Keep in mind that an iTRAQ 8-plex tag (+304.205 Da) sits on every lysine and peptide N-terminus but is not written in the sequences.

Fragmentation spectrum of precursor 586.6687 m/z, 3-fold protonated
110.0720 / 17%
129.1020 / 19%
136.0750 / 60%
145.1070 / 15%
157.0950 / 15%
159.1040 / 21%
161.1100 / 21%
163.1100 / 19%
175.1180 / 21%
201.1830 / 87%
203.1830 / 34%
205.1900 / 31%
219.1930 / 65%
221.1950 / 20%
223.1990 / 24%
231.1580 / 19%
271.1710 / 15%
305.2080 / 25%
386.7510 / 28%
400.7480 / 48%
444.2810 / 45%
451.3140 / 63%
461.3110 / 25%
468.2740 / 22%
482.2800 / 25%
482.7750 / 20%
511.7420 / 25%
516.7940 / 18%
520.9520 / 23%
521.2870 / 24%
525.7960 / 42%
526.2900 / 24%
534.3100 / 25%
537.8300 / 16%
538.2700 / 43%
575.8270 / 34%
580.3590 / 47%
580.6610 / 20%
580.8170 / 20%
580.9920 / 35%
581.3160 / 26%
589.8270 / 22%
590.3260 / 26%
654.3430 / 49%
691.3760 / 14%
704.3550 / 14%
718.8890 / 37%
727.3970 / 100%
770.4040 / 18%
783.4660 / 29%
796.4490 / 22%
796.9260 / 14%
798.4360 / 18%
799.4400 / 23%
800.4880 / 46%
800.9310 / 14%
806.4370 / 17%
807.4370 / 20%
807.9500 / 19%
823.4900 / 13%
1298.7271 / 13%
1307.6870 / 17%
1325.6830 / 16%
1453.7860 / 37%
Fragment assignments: 451.31 -> y1 +K, 580.36 -> y2 +E, 461.31 -> b1 +R, 231.16 -> b1^2, 800.49 -> b4 +PLE, 400.75 -> b4^2, 482.28 -> b5^2 +Y, 525.80 -> b6^2 +S, 589.83 -> b7^2 +Q, 1307.69 -> b8 +E, 654.34 -> b8^2, 271.17 -> b2-NH3^2, 783.47 -> b4-NH3, 516.79 -> b6-H2O^2, 580.82 -> b7-H2O^2, 581.32 -> b7-NH3^2, 580.66 -> prec-H2O^3, 580.99 -> prec-NH3^3, 136.08 -> imm Y, 590.33 -> b7^2 M+1
Candidates:
1. RPLEYSQEK - 99%
Modifications: only the fixed ones | Molecular formula: C64[13C]14H128N20[15N]2O23 | Calculated monoisotopic mass: 1756.9933 Da | Mass error: -5.1 ppm | Intensity explained: 36% | Bond coverage: 6 of 8 | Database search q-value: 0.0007 | Species: Phaeodactylum tricornutum | Order not shown by the fragments: P2-E4

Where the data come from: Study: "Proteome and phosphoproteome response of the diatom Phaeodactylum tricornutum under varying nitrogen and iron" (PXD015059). The sample material stems from Phaeodactylum tricornutum. Recorded for this sample: material: cells. Protease used: trypsin. Note that the instrument was LTQ Orbitrap Velos.